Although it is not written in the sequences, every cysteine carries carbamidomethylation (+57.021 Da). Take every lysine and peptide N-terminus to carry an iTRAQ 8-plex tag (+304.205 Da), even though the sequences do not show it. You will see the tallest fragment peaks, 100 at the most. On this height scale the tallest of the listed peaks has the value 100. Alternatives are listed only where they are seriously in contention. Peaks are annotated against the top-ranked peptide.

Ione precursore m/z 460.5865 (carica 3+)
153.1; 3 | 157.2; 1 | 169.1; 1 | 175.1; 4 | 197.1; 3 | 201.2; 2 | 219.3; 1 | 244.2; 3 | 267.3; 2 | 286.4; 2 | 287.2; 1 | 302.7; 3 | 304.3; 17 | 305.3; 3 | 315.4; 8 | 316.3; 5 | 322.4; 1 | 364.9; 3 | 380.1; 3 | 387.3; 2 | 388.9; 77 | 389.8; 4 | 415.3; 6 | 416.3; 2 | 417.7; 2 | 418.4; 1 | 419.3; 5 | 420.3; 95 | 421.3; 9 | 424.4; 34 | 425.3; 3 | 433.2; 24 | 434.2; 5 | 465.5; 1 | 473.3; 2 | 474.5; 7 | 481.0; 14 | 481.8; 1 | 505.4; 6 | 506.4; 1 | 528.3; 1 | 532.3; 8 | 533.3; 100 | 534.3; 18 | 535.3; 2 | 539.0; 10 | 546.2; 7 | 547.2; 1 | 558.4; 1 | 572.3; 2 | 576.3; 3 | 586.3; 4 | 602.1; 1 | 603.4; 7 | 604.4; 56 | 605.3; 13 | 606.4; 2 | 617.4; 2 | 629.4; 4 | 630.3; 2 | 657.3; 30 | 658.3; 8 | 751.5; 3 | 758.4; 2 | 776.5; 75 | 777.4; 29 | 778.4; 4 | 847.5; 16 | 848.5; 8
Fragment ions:
* 175.1 = y1
* 304.3 = y2
* 315.4 = y5^2
* 388.9 = y6^2
* 420.3 = b1
* 421.3 = b1 iso1
* 424.4 = y7^2
* 433.2 = y3
* 434.2 = y3 iso1
* 474.5 = b6^2
* 481.0 = y8^2
* 505.4 = a2
* 533.3 = b2
* 534.3 = b2 iso1
* 539.0 = b7^2
* 576.3 = a3
* 586.3 = b3-H2O
* 603.4 = b8^2
* 604.4 = b3
* 605.3 = b3 iso1
* 629.4 = y5
* 630.3 = y5 iso1
* 751.5 = b4
* 776.5 = y6
* 777.4 = y6 iso1
* 847.5 = y7
* 848.5 = y7 iso1
Rank 1: DLAFT(-18.01)LEER (confidence 0.90)
Formula: C55[13C]7H98N15[15N]O19
Monoisotopic mass: 1378.7399 Da
Precursor mass error: -1.6 ppm
Share of listed intensity explained: 82%
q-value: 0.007
From protein: NADP-dependent malic enzyme (Me1, P13697)
Residues: 27-35
Measured neutral mass: 1378.738 Da
Stretches of unproven order: T5-L6

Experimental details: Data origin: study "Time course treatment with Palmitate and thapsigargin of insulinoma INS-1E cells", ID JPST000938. Species: Rattus rattus. Recorded for this sample: material: INS-1E insulinoma cells; strain: INS-1E. Peptides were generated by digestion with trypsin. Fragmentation was carried out by CID, with LTQ Orbitrap Velos as the instrument. Fragments were measured at unit resolution, so match them within 0.5 m/z.